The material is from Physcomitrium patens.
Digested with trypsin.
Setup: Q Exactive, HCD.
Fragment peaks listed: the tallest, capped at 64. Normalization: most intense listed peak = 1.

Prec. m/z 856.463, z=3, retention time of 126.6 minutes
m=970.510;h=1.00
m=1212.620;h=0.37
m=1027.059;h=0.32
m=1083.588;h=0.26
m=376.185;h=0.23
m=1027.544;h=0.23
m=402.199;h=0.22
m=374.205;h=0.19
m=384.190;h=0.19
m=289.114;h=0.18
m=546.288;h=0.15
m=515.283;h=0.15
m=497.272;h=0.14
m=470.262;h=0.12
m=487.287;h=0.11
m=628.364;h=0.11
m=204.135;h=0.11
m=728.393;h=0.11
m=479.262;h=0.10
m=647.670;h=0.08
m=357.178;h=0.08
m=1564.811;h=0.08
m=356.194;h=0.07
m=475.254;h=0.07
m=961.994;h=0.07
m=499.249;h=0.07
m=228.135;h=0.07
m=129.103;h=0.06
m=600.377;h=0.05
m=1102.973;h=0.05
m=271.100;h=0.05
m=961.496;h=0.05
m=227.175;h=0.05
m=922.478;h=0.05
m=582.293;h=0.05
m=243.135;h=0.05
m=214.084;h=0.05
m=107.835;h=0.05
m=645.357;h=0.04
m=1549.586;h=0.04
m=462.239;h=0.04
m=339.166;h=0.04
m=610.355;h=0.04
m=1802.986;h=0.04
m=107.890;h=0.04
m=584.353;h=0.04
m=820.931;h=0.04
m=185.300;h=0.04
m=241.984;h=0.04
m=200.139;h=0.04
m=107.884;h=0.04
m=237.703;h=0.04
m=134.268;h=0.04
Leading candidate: SSGGILLPTTAQTKPQGGEVVAVGDGK, probability 0.90
Elemental formula: C110H187N31O39
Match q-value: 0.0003
Source protein: 20 kDa chaperonin, chloroplastic (LOC112272809, A9U501)
Protein positions: 82-108
Protein's organism: Physcomitrium patens
Precursor neutral mass: 2566.367 Da
Marked peaks:
  129.10 y1-H2O
  204.14 y2
  214.08 b3-H2O
  227.18 int. IL
  228.14 int. GGI
  271.10 b4-H2O
  289.11 b4
  374.21 a5
  376.19 y4
  384.19 b5-H2O
  402.20 b5
  475.25 y5
  487.29 a6
  497.27 b6-H2O
  499.25 int. PTTAQ
  515.28 b6
  546.29 y6
  610.36 b7-H2O
  628.36 b7
  645.36 y7
  820.93 y17^2
  961.50 y20-H2O^2
  961.99 y20-H2O^2 13C
  970.51 y20^2
  1027.06 y21^2
  1083.59 y22^2
  1212.62 y13